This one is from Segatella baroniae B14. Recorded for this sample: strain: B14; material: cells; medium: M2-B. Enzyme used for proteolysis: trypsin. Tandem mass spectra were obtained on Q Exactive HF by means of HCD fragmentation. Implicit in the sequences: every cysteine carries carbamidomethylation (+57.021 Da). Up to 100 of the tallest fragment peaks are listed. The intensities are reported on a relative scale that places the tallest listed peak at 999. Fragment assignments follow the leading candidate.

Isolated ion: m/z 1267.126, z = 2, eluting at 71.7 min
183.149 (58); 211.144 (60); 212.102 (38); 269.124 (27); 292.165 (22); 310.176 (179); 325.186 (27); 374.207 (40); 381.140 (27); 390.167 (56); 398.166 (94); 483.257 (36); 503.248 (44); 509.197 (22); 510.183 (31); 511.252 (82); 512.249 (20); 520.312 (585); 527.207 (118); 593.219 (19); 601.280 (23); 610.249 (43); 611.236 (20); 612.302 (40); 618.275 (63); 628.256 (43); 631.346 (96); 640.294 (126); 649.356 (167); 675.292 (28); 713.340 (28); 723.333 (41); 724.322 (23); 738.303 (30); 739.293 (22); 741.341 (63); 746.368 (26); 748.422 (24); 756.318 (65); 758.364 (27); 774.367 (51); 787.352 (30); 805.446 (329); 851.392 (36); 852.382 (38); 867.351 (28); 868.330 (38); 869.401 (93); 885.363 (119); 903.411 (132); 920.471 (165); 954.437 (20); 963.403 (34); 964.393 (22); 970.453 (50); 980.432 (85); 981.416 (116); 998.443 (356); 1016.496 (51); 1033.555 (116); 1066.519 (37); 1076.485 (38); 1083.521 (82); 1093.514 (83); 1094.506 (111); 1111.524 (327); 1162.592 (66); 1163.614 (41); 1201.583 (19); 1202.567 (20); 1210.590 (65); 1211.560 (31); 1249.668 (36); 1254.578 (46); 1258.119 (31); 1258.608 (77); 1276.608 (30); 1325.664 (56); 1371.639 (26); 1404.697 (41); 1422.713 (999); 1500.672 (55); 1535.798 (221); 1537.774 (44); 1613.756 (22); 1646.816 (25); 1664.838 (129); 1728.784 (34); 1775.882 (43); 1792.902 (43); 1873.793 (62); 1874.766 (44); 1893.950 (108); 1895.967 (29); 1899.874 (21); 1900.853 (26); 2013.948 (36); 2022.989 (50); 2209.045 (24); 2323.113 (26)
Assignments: 310.18 y2, 520.31 y4, 649.36 y5, 748.42 y6, 805.45 y7, 920.47 y8, 1033.56 y9, 1162.59 y10, 1325.66 y11, 1422.71 y12, 1535.80 y13, 1664.84 y14, 1792.90 y15, 1893.95 y16, 2022.99 y17, 2209.05 y19, 2323.11 y20, 1210.59 y21²⁺, 211.14 b2, 325.19 b3, 511.25 b5, 640.29 b6, 741.34 b7, 869.40 b8, 998.44 b9, 1111.52 b10, 1371.64 b12, 1500.67 b13, 1613.76 b14, 1728.78 b15, 292.17 y2-H2O, 631.35 y5-H2O, 1404.70 y12-H2O, 1646.82 y14-H2O, 1775.88 y15-NH3, 1201.58 y21-H2O²⁺, 723.33 b7-H2O, 724.32 b7-NH3, 851.39 b8-H2O, 852.38 b8-NH3, 980.43 b9-H2O, 981.42 b9-NH3, 1093.51 b10-H2O, 1094.51 b10-NH3, 183.15 a2, 483.26 a5, 612.30 a6, 970.45 a9, 1258.12 prec-H2O²⁺, 1258.61 prec-NH3²⁺, 212.10 int. PN, 269.12 int. PNG, 374.21 int. LPY, 390.17 int. PYE, 398.17 int. PNGE, 503.25 int. ELPY, 527.21 int. PNGEE, 618.28 int. PYEID, 628.26 int. PNGEET
Proposed peptides:
1) LPNGEETQELPYEIDGVEPIYK | near certain, 99%
Modifications: none | Backbone bonds with an ion: 18 of 21 | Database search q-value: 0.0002 | Protein match: Adenylosuccinate synthetase (purA, D8DZ16) | Protein positions: 351-372 | Taxon: Segatella baroniae | Neutral mass: 2532.237 Da | Order not shown by the fragments: G4-E5, P19-I20, Y21-K22